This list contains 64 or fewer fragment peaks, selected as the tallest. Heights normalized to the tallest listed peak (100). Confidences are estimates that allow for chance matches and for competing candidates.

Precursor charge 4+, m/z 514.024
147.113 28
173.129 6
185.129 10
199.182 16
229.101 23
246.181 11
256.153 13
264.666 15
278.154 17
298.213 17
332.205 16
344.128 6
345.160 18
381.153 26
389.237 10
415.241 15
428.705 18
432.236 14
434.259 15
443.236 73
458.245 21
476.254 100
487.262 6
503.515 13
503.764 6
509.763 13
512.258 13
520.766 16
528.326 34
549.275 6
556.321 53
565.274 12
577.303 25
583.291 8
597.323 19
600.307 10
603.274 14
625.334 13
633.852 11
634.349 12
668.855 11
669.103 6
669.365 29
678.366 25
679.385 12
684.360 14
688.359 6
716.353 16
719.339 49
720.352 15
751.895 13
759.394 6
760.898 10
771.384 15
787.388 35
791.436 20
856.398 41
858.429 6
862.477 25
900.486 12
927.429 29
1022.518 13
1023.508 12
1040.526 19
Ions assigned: 147.113 [y1], 185.129 [internal AL], 278.154 [y2], 298.213 [internal ALL], 345.160 [internal LC(cam)A], 381.153 [internal HGAD], 415.241 [a4], 428.705 [y8^2], 443.236 [b4], 458.245 [y4-H2O], 476.254 [y4], 509.763 [precursor-NH3^4], 512.258 [y10-NH3^2], 520.766 [y10^2], 528.326 [a5], 556.321 [b5], 577.303 [y11^2], 625.334 [y12-NH3^2], 633.852 [y12^2], 634.349 [y12^2 13C], 669.365 [y13^2], 688.359 [a6], 716.353 [b6], 719.339 [y7], 759.394 [a7], 787.388 [b7], 856.398 [y8], 900.486 [b8], 927.429 [y9], 1022.518 [y10-H2O], 1023.508 [y10-NH3], 1040.526 [y10]
Assignment: GRTQLC(cam)ALLLAHGADPTMK
Assignment confidence: 0.99
PTMs: carbamidomethylation on C6
Monoisotopic mass: 2052.0609 Da
Matched intensity: 66%
Backbone bonds with an ion: 12 of 18
Protein: Poly [ADP-ribose] polymerase tankyrase-1 (TNKS, O95271)
Protein positions: 914-932
Measured neutral mass: 2052.067 Da
Stretches of unproven order: G1-Q4, G13-D15, P16-T17

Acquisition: Biological source: Homo sapiens. Recorded for this sample: strain: U2OS; treatment: hydroxyurea; time: 24 h; extract: His10-SUMO-2 conjugate purification (denaturing). The enzyme used for digestion was trypsin. The fragments were produced by HCD.